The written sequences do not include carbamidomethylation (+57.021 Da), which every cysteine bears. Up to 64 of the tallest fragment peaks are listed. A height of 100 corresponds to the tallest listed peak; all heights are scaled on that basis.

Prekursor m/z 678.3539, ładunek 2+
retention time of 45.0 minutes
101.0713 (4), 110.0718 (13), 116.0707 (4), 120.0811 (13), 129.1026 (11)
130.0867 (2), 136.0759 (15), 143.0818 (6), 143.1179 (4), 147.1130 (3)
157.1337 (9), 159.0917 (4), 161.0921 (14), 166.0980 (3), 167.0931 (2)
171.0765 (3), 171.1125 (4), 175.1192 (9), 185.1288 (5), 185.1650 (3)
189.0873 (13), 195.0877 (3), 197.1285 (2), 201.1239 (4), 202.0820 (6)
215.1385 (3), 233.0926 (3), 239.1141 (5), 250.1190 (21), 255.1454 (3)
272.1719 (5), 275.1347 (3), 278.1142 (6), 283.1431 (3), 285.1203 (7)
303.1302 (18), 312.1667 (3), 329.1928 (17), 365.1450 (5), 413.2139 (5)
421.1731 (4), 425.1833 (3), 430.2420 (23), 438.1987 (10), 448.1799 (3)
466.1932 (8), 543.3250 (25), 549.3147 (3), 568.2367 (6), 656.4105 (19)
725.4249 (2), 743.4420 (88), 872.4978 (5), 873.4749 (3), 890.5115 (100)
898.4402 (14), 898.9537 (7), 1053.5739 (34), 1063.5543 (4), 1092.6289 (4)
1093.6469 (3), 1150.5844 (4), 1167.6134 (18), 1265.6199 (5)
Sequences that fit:
#1 TSNYFSLLTGPR (0.99)
PTMs: none; Precursor error: +3.8 ppm; Backbone bonds with an ion: 10 of 11; Measured neutral mass: 1354.693 Da
Identified fragments:
120.0811: Imm-F
136.0759: Imm-Y
161.0921: a2
171.0765: b2-H2O
175.1192: y1
189.0873: b2
197.1285: internal-LT-H2O
201.1239: internal-SL
202.0820: internal-SN
215.1385: internal-LT
250.1190: internal-NY-CO
255.1454: y2-NH3
272.1719: y2
275.1347: a3
278.1142: internal-NY
285.1203: b3-H2O
303.1302: b3
312.1667: y3-NH3
329.1928: y3
365.1450: internal-SNY
413.2139: y4-NH3
425.1833: internal-NYF
430.2420: y4
438.1987: a4
448.1799: b4-H2O
466.1932: b4
543.3250: y5
656.4105: y6
725.4249: y7-H2O
743.4420: y7
872.4978: y8-H2O
890.5115: y8
1053.5739: y9
1150.5844: y10-NH3
1167.6134: y10

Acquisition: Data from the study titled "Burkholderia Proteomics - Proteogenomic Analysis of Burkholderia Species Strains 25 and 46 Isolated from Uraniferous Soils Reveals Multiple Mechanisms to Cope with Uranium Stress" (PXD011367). Species of origin: Burkholderia sp. H5.7(2011). Experimental condition: strain: SRS-46; genome: SAMN08567954; material: cells; treatment: untreated (no uranium); dose: 0 µM uranium; time: 1 day; medium: 4 M medium with 0.04% yeast extract. enzyme=trypsin. Spectra were acquired on Q Exactive.